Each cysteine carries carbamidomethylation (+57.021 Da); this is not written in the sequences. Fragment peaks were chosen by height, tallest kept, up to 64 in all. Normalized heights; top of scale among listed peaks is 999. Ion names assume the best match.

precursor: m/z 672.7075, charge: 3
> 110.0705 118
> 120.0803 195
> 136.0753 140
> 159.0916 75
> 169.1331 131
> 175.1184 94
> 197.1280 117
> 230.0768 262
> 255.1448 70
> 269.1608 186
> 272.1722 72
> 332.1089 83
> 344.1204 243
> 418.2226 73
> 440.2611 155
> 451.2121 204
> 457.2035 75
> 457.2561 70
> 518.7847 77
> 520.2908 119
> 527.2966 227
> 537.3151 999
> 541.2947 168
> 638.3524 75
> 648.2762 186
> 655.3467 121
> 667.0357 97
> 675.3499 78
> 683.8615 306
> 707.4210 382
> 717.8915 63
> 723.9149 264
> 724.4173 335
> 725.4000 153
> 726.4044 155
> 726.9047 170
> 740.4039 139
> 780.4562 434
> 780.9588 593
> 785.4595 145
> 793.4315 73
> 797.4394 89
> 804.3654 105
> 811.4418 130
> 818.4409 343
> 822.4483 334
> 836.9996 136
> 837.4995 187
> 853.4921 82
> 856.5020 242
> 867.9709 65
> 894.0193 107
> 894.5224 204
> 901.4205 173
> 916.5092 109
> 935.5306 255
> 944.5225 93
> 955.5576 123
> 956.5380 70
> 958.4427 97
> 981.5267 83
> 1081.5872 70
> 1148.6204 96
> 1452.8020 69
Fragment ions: 175.1184 y1 +R | 272.1722 y2 +P | 440.2611 y4 +PA | 537.3151 y5 +P | 269.1608 y5^2 | 707.4210 y7 +GI | 822.4483 y8 +D | 935.5306 y9 +L | 723.9149 y13^2 | 780.4562 y14^2 +L | 836.9996 y15^2 +L | 894.0193 y16^2 +N | 230.0768 b2 +DN | 344.1204 b3 +N | 457.2035 b4 +L | 944.5225 b8 | 1081.5872 b9 +H | 541.2947 b9^2 | 655.3467 b11^2 +LD | 683.8615 b12^2 +G | 740.4039 b13^2 +I | 255.1448 y2-NH3 | 520.2908 y5-NH3 | 675.3499 b12-NH3^2 | 667.0357 p-NH3^3 | 110.0705 imm H | 120.0803 imm F | 724.4173 y13^2+i | 780.9588 y14^2+i | 837.4995 y15^2+i | 894.5224 y16^2+i
Candidates, best first:
1. DNNLLGK[Trimethyl]FHLDGIPPAPR (confidence 0.85)
2. another sequence or form (confidence 0.15)
Mods: trimethylation on K7 | Calculated monoisotopic mass: 2015.0952 Da | Precursor error: +2.7 ppm | Intensity explained: 63% | Bond coverage: 13 of 17 | Protein: Heat shock protein HSP70 (HSP70, A0A125YXI9) | Residues: 454-471 | Neutral mass: 2015.101 Da | Order not fixed by the main ion series: D1-N2, G6-F8, P15-A16

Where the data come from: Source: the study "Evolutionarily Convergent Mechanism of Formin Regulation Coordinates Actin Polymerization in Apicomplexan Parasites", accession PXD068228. Sample origin: Toxoplasma gondii ME49. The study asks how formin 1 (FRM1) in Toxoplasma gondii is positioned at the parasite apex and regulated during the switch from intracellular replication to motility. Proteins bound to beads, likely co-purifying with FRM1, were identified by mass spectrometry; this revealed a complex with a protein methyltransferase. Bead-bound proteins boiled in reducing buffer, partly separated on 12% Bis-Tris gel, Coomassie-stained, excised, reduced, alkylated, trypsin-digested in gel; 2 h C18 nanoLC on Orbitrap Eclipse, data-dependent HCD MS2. Protease: trypsin. Run on Orbitrap Eclipse.